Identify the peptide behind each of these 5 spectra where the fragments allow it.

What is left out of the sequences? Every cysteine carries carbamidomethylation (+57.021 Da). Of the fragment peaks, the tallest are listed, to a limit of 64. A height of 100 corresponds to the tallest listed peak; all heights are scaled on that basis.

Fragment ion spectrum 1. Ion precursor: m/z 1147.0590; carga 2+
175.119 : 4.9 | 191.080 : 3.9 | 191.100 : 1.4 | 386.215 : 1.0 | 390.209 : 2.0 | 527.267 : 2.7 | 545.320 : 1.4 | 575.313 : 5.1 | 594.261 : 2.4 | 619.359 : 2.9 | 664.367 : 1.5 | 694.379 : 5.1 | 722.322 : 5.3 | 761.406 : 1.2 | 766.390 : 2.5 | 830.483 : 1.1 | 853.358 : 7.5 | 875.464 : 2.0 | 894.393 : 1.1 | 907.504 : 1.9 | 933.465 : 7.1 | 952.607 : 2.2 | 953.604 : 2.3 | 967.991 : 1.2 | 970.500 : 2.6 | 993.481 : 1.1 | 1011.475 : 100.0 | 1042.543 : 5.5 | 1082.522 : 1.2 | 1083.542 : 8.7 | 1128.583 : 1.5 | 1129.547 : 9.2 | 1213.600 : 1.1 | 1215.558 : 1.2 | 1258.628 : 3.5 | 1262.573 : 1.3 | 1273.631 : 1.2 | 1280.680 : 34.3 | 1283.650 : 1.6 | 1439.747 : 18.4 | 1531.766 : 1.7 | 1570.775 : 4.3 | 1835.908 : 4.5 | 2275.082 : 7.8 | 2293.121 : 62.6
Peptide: NGGEVHQMPVNSPPHAIHGTGR picked at isotope +1
Confidence: very likely, 90%
Precursor neutral mass: 2292.103 Da (M+1 peak)
Ion assignments:
175.119 : 4.9 y1+ | 191.080 : 3.9 unknown | 191.100 : 1.4 unknown | 386.215 : 1.0 unknown | 390.209 : 2.0 y4+ | 527.267 : 2.7 y5+ | 545.320 : 1.4 unknown | 575.313 : 5.1 unknown | 594.261 : 2.4 b6+ | 619.359 : 2.9 unknown | 664.367 : 1.5 unknown | 694.379 : 5.1 unknown | 722.322 : 5.3 b7+ | 761.406 : 1.2 unknown | 766.390 : 2.5 unknown | 830.483 : 1.1 unknown | 853.358 : 7.5 b8+ | 875.464 : 2.0 unknown | 894.393 : 1.1 unknown | 907.504 : 1.9 unknown | 933.465 : 7.1 unknown | 952.607 : 2.2 unknown | 953.604 : 2.3 unknown | 967.991 : 1.2 y18++ | 970.500 : 2.6 unknown | 993.481 : 1.1 unknown | 1011.475 : 100.0 unknown | 1042.543 : 5.5 y10+ | 1082.522 : 1.2 unknown | 1083.542 : 8.7 unknown | 1128.583 : 1.5 unknown | 1129.547 : 9.2 unknown | 1213.600 : 1.1 unknown | 1215.558 : 1.2 unknown | 1258.628 : 3.5 unknown | 1262.573 : 1.3 unknown | 1273.631 : 1.2 unknown | 1280.680 : 34.3 unknown | 1283.650 : 1.6 unknown | 1439.747 : 18.4 y14+ | 1531.766 : 1.7 unknown | 1570.775 : 4.3 y15+ | 1835.908 : 4.5 y17+ | 2275.082 : 7.8 unknown | 2293.121 : 62.6 unknown

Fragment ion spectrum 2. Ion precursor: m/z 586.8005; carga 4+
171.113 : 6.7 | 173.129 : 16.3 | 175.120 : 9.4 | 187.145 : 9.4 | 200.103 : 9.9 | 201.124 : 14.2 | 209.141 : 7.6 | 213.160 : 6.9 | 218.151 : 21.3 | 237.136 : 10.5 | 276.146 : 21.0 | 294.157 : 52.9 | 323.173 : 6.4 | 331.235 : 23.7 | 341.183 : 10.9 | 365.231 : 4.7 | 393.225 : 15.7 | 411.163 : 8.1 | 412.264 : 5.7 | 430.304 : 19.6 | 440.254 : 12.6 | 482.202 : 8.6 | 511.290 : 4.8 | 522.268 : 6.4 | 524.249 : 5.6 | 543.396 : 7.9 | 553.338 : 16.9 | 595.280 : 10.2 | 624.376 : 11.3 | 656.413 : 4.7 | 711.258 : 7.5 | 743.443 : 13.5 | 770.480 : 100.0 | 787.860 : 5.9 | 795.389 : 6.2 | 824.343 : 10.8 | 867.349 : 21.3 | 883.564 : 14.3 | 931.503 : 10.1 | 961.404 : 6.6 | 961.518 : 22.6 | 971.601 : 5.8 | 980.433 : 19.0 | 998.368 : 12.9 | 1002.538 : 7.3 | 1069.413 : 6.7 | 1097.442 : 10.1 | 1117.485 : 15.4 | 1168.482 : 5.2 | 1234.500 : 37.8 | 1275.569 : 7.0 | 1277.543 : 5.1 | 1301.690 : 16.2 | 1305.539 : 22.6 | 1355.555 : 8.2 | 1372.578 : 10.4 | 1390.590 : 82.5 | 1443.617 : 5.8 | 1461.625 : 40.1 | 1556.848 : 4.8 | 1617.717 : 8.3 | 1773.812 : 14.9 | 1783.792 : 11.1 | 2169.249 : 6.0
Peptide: GVHVEDDDLHGTDALGT[Dehydrated]SLVLAK
Confidence: likely, 65%
Other possibilities: GVHVEDDDLHGTDALGTS[Dehydrated]LVLAK, long shot, 20%
The fragments leave the site open.
Precursor neutral mass: 2343.173 Da
Ion assignments for the first candidate:
171.113 : 6.7 int. LG | 173.129 : 16.3 unknown | 175.120 : 9.4 unknown | 187.145 : 9.4 unknown | 200.103 : 9.9 unknown | 201.124 : 14.2 y2-NH3+ | 209.141 : 7.6 int. VH-CO | 213.160 : 6.9 int. LV | 218.151 : 21.3 y2+ | 237.136 : 10.5 int. VH | 276.146 : 21.0 b3-H2O+ | 294.157 : 52.9 b3+ | 323.173 : 6.4 unknown | 331.235 : 23.7 y3+ | 341.183 : 10.9 int. LGT[Dehydrated]S | 365.231 : 4.7 a4+ | 393.225 : 15.7 b4+ | 411.163 : 8.1 int. HGTD | 412.264 : 5.7 unknown | 430.304 : 19.6 y4+ | 440.254 : 12.6 unknown | 482.202 : 8.6 unknown | 511.290 : 4.8 unknown | 522.268 : 6.4 b5+ | 524.249 : 5.6 unknown | 543.396 : 7.9 unknown | 553.338 : 16.9 unknown | 595.280 : 10.2 unknown | 624.376 : 11.3 unknown | 656.413 : 4.7 unknown | 711.258 : 7.5 unknown | 743.443 : 13.5 unknown | 770.480 : 100.0 y8+ | 787.860 : 5.9 b15++ | 795.389 : 6.2 unknown | 824.343 : 10.8 unknown | 867.349 : 21.3 b8+ | 883.564 : 14.3 y9+ | 931.503 : 10.1 unknown | 961.404 : 6.6 unknown | 961.518 : 22.6 unknown | 971.601 : 5.8 unknown | 980.433 : 19.0 b9+ | 998.368 : 12.9 unknown | 1002.538 : 7.3 unknown | 1069.413 : 6.7 unknown | 1097.442 : 10.1 unknown | 1117.485 : 15.4 b10+ | 1168.482 : 5.2 unknown | 1234.500 : 37.8 unknown | 1275.569 : 7.0 b12+ | 1277.543 : 5.1 unknown | 1301.690 : 16.2 unknown | 1305.539 : 22.6 unknown | 1355.555 : 8.2 unknown | 1372.578 : 10.4 b13-H2O+ | 1390.590 : 82.5 b13+ | 1443.617 : 5.8 b14-H2O+ | 1461.625 : 40.1 b14+ | 1556.848 : 4.8 unknown | 1617.717 : 8.3 unknown | 1773.812 : 14.9 unknown | 1783.792 : 11.1 b18-H2O+ | 2169.249 : 6.0 unknown

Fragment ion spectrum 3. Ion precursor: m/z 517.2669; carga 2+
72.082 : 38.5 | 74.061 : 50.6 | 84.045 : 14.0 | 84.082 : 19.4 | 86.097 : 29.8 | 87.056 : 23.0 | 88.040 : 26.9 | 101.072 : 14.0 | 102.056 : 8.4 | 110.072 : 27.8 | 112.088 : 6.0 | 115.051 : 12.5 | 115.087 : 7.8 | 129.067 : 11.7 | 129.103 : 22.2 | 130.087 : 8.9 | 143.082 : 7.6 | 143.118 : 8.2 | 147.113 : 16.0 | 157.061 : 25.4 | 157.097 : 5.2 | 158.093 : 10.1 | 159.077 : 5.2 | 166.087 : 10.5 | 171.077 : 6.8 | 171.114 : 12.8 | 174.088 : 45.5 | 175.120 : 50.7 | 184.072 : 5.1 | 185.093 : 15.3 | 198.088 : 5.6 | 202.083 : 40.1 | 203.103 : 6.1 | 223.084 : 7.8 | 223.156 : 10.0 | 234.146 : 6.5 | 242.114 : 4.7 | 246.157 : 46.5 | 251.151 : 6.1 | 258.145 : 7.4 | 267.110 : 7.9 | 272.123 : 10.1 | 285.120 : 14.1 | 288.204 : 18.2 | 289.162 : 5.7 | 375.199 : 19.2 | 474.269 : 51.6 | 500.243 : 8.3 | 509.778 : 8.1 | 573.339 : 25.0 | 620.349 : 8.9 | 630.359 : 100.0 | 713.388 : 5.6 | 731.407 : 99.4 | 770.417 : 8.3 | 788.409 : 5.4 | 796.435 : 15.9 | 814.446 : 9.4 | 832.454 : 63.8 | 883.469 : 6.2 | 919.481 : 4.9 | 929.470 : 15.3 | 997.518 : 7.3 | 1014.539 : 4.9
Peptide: NSTTGVVEAR
Confidence: near certain, 99%
Precursor neutral mass: 1032.519 Da
Ion assignments:
72.082 : 38.5 immonium V | 74.061 : 50.6 immonium T | 84.045 : 14.0 immonium E-H2O | 84.082 : 19.4 unknown | 86.097 : 29.8 unknown | 87.056 : 23.0 a1+ | 88.040 : 26.9 unknown | 101.072 : 14.0 unknown | 102.056 : 8.4 immonium E | 110.072 : 27.8 unknown | 112.088 : 6.0 immonium R-NH3 | 115.051 : 12.5 unknown | 115.087 : 7.8 unknown | 129.067 : 11.7 unknown | 129.103 : 22.2 int. GV-CO | 130.087 : 8.9 unknown | 143.082 : 7.6 unknown | 143.118 : 8.2 unknown | 147.113 : 16.0 unknown | 157.061 : 25.4 unknown | 157.097 : 5.2 int. GV | 158.093 : 10.1 y1-NH3+ | 159.077 : 5.2 int. TG | 166.087 : 10.5 unknown | 171.077 : 6.8 unknown | 171.114 : 12.8 unknown | 174.088 : 45.5 a2+ | 175.120 : 50.7 y1+ | 184.072 : 5.1 b2-H2O+ | 185.093 : 15.3 int. TT-H2O | 198.088 : 5.6 unknown | 202.083 : 40.1 b2+ | 203.103 : 6.1 int. TT | 223.084 : 7.8 unknown | 223.156 : 10.0 unknown | 234.146 : 6.5 unknown | 242.114 : 4.7 unknown | 246.157 : 46.5 y2+ | 251.151 : 6.1 unknown | 258.145 : 7.4 int. TGV | 267.110 : 7.9 unknown | 272.123 : 10.1 unknown | 285.120 : 14.1 b3-H2O+ | 288.204 : 18.2 unknown | 289.162 : 5.7 unknown | 375.199 : 19.2 y3+ | 474.269 : 51.6 y4+ | 500.243 : 8.3 unknown | 509.778 : 8.1 unknown | 573.339 : 25.0 y5+ | 620.349 : 8.9 unknown | 630.359 : 100.0 y6+ | 713.388 : 5.6 unknown | 731.407 : 99.4 y7+ | 770.417 : 8.3 unknown | 788.409 : 5.4 unknown | 796.435 : 15.9 unknown | 814.446 : 9.4 y8-H2O+ | 832.454 : 63.8 y8+ | 883.469 : 6.2 unknown | 919.481 : 4.9 y9+ | 929.470 : 15.3 unknown | 997.518 : 7.3 unknown | 1014.539 : 4.9 unknown

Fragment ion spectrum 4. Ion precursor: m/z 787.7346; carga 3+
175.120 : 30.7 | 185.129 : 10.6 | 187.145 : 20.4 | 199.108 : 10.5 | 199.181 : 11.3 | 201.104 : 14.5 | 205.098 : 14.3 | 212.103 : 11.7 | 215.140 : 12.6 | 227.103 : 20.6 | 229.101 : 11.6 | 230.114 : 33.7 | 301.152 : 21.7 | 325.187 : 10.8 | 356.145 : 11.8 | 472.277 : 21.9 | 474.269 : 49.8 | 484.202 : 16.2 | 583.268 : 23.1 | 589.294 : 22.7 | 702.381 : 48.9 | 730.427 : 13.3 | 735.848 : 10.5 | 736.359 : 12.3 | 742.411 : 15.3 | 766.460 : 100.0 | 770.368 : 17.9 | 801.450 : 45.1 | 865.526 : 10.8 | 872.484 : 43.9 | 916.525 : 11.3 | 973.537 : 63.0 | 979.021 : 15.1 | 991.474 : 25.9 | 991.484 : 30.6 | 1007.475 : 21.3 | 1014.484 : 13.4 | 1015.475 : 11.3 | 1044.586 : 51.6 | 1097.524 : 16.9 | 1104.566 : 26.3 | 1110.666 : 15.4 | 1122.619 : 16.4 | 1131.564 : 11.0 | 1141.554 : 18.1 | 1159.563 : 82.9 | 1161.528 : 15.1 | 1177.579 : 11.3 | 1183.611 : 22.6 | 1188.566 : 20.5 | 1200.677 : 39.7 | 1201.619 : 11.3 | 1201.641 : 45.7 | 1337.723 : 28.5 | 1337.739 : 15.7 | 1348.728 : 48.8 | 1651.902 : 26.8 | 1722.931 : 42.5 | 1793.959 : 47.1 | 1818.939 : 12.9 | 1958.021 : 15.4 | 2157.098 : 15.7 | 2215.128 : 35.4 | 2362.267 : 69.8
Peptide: GATLWHTHSPAPMTAVLDGLER picked at isotope +1
Confidence: near certain, 99%
Precursor neutral mass: 2360.182 Da (M+1 peak)
Ion assignments:
175.120 : 30.7 y1+ | 185.129 : 10.6 unknown | 187.145 : 20.4 unknown | 199.108 : 10.5 unknown | 199.181 : 11.3 unknown | 201.104 : 14.5 unknown | 205.098 : 14.3 unknown | 212.103 : 11.7 b3-H2O+ | 215.140 : 12.6 unknown | 227.103 : 20.6 unknown | 229.101 : 11.6 unknown | 230.114 : 33.7 b3+ | 301.152 : 21.7 unknown | 325.187 : 10.8 b4-H2O+ | 356.145 : 11.8 unknown | 472.277 : 21.9 unknown | 474.269 : 49.8 y4+ | 484.202 : 16.2 unknown | 583.268 : 23.1 unknown | 589.294 : 22.7 y5+ | 702.381 : 48.9 y6+ | 730.427 : 13.3 unknown | 735.848 : 10.5 b14-H2O++ | 736.359 : 12.3 unknown | 742.411 : 15.3 unknown | 766.460 : 100.0 unknown | 770.368 : 17.9 unknown | 801.450 : 45.1 y7+ | 865.526 : 10.8 unknown | 872.484 : 43.9 y8+ | 916.525 : 11.3 unknown | 973.537 : 63.0 y9+ | 979.021 : 15.1 unknown | 991.474 : 25.9 b9+ | 991.484 : 30.6 unknown | 1007.475 : 21.3 unknown | 1014.484 : 13.4 unknown | 1015.475 : 11.3 unknown | 1044.586 : 51.6 unknown | 1097.524 : 16.9 unknown | 1104.566 : 26.3 y10+ | 1110.666 : 15.4 unknown | 1122.619 : 16.4 unknown | 1131.564 : 11.0 a11+ | 1141.554 : 18.1 b11-H2O+ | 1159.563 : 82.9 b11+ | 1161.528 : 15.1 unknown | 1177.579 : 11.3 unknown | 1183.611 : 22.6 y11-H2O+ | 1188.566 : 20.5 unknown | 1200.677 : 39.7 unknown | 1201.619 : 11.3 y11+ | 1201.641 : 45.7 unknown | 1337.723 : 28.5 unknown | 1337.739 : 15.7 unknown | 1348.728 : 48.8 unknown | 1651.902 : 26.8 unknown | 1722.931 : 42.5 unknown | 1793.959 : 47.1 unknown | 1818.939 : 12.9 unknown | 1958.021 : 15.4 unknown | 2157.098 : 15.7 unknown | 2215.128 : 35.4 y20-NH3+ | 2362.267 : 69.8 unknown

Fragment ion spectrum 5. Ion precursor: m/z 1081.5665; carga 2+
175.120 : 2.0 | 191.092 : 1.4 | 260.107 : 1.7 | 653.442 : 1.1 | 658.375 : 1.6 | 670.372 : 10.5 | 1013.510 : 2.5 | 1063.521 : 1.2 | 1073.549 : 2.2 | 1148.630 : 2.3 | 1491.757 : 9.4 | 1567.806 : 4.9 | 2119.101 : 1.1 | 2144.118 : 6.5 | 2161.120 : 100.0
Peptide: RQHATAIAALDEVDMPAPVR picked at isotope +1
Confidence: toss-up, 60%
Precursor neutral mass: 2161.118 Da (M+1 peak)
Ion assignments:
175.120 : 2.0 y1+ | 191.092 : 1.4 unknown | 260.107 : 1.7 unknown | 653.442 : 1.1 unknown | 658.375 : 1.6 unknown | 670.372 : 10.5 y6+ | 1013.510 : 2.5 y9+ | 1063.521 : 1.2 unknown | 1073.549 : 2.2 unknown | 1148.630 : 2.3 b11+ | 1491.757 : 9.4 b14+ | 1567.806 : 4.9 y15+ | 2119.101 : 1.1 unknown | 2144.118 : 6.5 unknown | 2161.120 : 100.0 p+

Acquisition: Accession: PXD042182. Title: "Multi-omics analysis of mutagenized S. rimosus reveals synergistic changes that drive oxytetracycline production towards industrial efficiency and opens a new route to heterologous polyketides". The sample under study is from Streptomyces rimosus subsp. rimosus. Multi-omics comparison of wild-type Streptomyces rimosus with a classical-mutagenesis oxytetracycline hyperproducer, and a derivative in which the oxytetracycline cluster was deleted, grown in mannitol minimal medium. Label-free proteomes were taken during the oxytetracycline production phase (24 h) in biological triplicates. The runs here are MaxQuant peak-list partitions that each contain spectra from all samples. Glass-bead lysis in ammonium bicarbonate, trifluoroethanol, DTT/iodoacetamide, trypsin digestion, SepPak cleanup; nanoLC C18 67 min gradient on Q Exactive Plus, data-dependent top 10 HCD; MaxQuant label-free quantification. Proteolysis: trypsin. Multiply charged fragments may be listed at their singly charged m/z, since the data were charge-deconvoluted.